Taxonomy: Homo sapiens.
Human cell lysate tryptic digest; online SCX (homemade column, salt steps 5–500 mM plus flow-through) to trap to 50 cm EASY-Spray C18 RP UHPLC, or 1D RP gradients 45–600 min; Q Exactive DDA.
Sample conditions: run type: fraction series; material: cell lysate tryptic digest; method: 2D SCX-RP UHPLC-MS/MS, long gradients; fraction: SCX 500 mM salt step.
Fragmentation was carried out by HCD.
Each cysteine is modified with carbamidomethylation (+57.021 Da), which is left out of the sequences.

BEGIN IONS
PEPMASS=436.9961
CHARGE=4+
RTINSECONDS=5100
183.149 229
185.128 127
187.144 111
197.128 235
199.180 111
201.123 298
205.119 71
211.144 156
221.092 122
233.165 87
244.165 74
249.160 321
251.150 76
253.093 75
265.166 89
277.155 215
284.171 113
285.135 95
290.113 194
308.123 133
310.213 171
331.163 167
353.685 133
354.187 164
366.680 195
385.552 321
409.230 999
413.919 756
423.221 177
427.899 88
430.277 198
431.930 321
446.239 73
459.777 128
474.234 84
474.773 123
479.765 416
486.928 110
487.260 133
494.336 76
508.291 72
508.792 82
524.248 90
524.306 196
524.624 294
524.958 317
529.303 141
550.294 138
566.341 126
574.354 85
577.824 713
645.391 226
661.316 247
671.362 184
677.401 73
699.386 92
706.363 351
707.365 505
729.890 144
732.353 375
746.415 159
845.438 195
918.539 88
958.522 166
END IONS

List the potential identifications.
ALYGSVPVLLAHN(deam)PHR
Match confidence: 0.99

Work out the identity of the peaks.
y3 at 409.230 | y3²⁺ at 205.119 | y5 at 661.316 | y5²⁺ at 331.163 | y6 at 732.353 | y6²⁺ at 366.680 | y7 at 845.438 | y7²⁺ at 423.221 | y8 at 958.522 | y8²⁺ at 479.765 | y9²⁺ at 529.303 | y10²⁺ at 577.824 | y10³⁺ at 385.552 | y13²⁺ at 699.386 | b2 at 185.128 | b5-H2O at 474.234 | internal-YGS-H2O at 290.113 | internal-YGS at 308.123 | internal-PVL at 310.213 | internal-PVLLA at 494.336